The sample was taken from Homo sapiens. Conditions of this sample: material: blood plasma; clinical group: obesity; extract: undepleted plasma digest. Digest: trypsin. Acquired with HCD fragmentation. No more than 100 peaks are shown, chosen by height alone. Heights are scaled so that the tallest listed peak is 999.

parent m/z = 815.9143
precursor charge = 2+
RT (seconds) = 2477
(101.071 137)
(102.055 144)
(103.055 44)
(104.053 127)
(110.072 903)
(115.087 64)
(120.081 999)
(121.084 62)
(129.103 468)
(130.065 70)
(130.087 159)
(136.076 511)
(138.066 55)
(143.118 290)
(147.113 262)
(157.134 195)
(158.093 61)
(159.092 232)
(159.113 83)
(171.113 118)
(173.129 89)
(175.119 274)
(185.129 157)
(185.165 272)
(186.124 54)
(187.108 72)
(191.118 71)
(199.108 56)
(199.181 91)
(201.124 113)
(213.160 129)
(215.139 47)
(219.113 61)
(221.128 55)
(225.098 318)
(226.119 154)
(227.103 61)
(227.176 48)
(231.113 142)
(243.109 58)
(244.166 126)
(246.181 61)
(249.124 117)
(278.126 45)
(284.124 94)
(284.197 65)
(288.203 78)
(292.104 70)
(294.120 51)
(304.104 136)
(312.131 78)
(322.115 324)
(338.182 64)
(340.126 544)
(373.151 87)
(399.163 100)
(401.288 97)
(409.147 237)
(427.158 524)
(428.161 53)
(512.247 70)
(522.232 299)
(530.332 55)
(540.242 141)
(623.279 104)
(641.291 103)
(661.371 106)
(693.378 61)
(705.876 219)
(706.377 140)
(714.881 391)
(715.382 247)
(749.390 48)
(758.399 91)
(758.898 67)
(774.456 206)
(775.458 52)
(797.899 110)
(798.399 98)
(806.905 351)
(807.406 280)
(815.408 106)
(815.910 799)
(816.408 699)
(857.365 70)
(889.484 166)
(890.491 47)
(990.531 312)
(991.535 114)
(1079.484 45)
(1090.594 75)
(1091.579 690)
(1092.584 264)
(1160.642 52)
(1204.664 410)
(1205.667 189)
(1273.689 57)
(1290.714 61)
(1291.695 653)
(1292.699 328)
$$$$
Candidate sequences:
* DSHSLTTN[Deamidated]IMEILR (good)
Chemical formula: C68H115N19O25S
Calculated mass: 1629.8032 Da
Share of listed intensity explained: 65%
From protein: Fibrinogen alpha chain (FGA, P02671)
Location: 101-114
Matched peaks: 102.06 [Imm-E]; 104.05 [Imm-M]; 110.07 [Imm-H]; 158.09 [y1-NH3]; 173.13 [int. SL-CO]; 175.12 [y1]; 199.18 [int. IL-CO]; 201.12 [int. SL]; 215.14 [int. LT]; 225.10 [int. SH]; 227.18 [int. IL]; 288.20 [y2]; 312.13 [a3]; 322.12 [b3-H2O]; 338.18 [int. HSL]; 340.13 [b3]; 399.16 [a4]; 401.29 [y3]; 409.15 [b4-H2O]; 427.16 [b4]; 428.16 [b4 M+1]; 512.25 [a5]; 522.23 [b5-H2O]; 530.33 [y4]; 540.24 [b5]; 623.28 [b6-H2O]; 641.29 [b6]; 661.37 [y5]; 705.88 [y12-H2O²⁺]; 706.38 [y12-H2O²⁺ M+1]; 714.88 [y12²⁺]; 715.38 [y12²⁺ M+1]; 749.39 [y13-H2O²⁺]; 758.40 [y13²⁺]; 758.90 [y13²⁺ M+1]; 774.46 [y6]; 775.46 [y6 M+1]; 806.91 [parent-H2O²⁺]; 807.41 [parent-H2O²⁺ M+1]; 815.91 [parent²⁺]; 816.41 [parent²⁺ M+1]; 857.37 [b8]; 889.48 [y7]; 890.49 [y7 M+1]; 990.53 [y8]; 991.54 [y8 M+1]; 1091.58 [y9]; 1092.58 [y9 M+1]; 1204.66 [y10]; 1205.67 [y10 M+1]; 1273.69 [y11-H2O]; 1291.70 [y11]; 1292.70 [y11 M+1]